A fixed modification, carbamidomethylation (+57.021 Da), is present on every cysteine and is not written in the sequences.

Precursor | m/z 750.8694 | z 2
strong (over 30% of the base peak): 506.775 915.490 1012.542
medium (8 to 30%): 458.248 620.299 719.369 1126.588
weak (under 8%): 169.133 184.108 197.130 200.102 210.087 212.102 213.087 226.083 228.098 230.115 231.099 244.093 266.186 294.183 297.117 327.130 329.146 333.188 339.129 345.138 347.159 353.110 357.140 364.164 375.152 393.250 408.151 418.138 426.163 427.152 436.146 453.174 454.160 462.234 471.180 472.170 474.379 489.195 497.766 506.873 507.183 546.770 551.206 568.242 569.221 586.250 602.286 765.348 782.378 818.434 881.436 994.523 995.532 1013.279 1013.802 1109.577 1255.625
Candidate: GSTENPPVVGTEASR
Confidence in the match: 0.99
Other candidates: none found
Modified residues: none; Calculated mass: 1499.7216 Da; Share of listed intensity explained: 86%; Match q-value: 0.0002; Stretches of unproven order: G1-T3, G10-T11, A13-R15
Peak annotations: 169.133 int PV-CO | 184.108 int NP-CO | 197.130 int PV | 212.102 int NP | 213.087 int TE-H2O | 226.083 int EN-H2O | 228.098 b(3)-H2O | 231.099 int TE | 244.093 int EN | 294.183 int PPV | 327.130 int TEN-H2O | 333.188 y(3) | 345.138 int TEN | 347.159 a(4) | 357.140 b(4)-H2O | 375.152 b(4) | 393.250 int PPVV | 458.248 y(9) 2+ | 462.234 y(4) | 471.180 b(5)-H2O | 472.170 b(5)-NH3 | 489.195 b(5) | 497.766 y(10)-H2O 2+ | 506.775 y(10) 2+ | 568.242 b(6)-H2O | 569.221 b(6)-NH3 | 586.250 b(6) | 602.286 y(6)-H2O | 620.299 y(6) | 719.369 y(7) | 765.348 b(8)-NH3 | 818.434 y(8) | 881.436 b(9) | 915.490 y(9) | 994.523 y(10)-H2O | 995.532 y(10)-H2O iso1 | 1012.542 y(10) | 1126.588 y(11) | 1255.625 y(12)

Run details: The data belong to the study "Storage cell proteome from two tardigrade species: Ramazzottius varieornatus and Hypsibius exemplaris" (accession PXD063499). Species listed for the study: Ramazzottius varieornatus and Hypsibius exemplaris. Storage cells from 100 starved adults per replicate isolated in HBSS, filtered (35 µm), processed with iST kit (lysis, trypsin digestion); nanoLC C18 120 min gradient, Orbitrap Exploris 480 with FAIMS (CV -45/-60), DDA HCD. The digesting enzyme was trypsin. MS2 spectra: HCD, acquired on Orbitrap Exploris 480.